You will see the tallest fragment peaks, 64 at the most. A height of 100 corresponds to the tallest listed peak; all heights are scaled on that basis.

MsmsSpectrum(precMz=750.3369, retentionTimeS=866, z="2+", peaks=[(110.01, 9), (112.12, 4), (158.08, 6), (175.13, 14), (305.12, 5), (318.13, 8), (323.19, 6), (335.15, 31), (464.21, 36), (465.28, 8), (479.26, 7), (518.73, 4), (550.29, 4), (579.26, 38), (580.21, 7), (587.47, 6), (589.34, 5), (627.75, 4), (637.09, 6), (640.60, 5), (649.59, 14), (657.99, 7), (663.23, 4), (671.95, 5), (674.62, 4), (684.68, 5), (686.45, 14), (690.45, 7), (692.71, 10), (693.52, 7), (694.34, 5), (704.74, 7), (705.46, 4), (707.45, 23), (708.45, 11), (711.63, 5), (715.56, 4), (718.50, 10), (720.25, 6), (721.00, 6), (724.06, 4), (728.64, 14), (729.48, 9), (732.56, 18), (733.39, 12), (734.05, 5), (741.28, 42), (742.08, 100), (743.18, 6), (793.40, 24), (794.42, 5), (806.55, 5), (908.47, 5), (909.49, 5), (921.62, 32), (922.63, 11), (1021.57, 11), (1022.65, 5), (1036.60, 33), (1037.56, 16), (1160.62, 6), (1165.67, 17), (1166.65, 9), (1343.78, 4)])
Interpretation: NAHRLDVDDEC(cam)R
Certainty: 0.99
Calculated mass: 1498.6583 Da | Precursor error: +0.6 ppm | Explained intensity: 58% | Backbone bonds with an ion: 10 of 11 | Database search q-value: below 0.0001 | Source protein: Uncharacterized protein (TGME49_281650, S8F3L8) | Protein's organism: Toxoplasma gondii
Marked peaks:
- precursor-H2O++, 741.28
- y4, 579.26
- y3, 464.21
- b9, 1036.60
- b8, 921.62
- y2, 335.15
- y6, 793.40
- b6, 707.45
- b10, 1165.67
- b9 isotope, 1037.56
- y1, 175.13
- b6 isotope, 708.45
- b8 isotope, 922.63
- y8, 1021.57
- H immonium, 110.01
- b10 isotope, 1166.65
- y2-NH3, 318.13
- y3 isotope, 465.28
- y4 isotope, 580.21
- y10++, 657.99
- b4, 479.26
- b6-NH3, 690.45
- y9-NH3, 1160.62
- b3, 323.19
- b7, 806.55
- y6 isotope, 794.42
- y9++, 589.34
- y7, 908.47
- y8 isotope, 1022.65
- b3-H2O, 305.12

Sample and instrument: Derived from Toxoplasma gondii. Digestion was done with trypsin. For these measurements the instrument was Orbitrap Eclipse. Fragments were measured at unit resolution, so match them within 0.5 m/z.